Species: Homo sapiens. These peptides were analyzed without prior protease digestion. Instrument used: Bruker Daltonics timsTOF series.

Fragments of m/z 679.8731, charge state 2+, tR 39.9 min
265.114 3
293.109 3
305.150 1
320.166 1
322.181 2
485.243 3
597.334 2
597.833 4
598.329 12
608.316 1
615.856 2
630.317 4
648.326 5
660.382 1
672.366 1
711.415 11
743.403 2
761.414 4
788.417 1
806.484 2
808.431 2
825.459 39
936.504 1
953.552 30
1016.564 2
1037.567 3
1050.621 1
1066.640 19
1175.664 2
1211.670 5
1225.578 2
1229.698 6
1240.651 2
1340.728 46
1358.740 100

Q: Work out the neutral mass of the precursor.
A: 1357.732 Da, calculated as (m/z − 1.00728) × 2.

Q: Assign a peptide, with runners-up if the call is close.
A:
  EYLKNIIYRF - very strong

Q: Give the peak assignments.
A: y(2) 322.181, y(3) 485.243, y(4) 598.329, y(5) 711.415, y(6) 825.459, y(7) 953.552, y(8) 1066.640, y(9) 1229.698, b(2) 293.109, b(5) 648.326, b(6) 761.414, b(8) 1037.567, b(9)^2 597.334, y(6)-NH3 808.431, y(7)-NH3 936.504, b(5)-H2O 630.317, b(6)-H2O 743.403, b(9)-H2O 1175.664, a(2) 265.114, prec 1358.740, internal-YR 320.166

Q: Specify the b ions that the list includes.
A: b2, b5, b6, b8 and b9.

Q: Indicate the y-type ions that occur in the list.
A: y2, y3, y4, y5, y6, y7, y8 and y9.

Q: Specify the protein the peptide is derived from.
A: GRIP and coiled-coil domain-containing protein 1 (GCC1, Q96CN9), residues 721 to 730.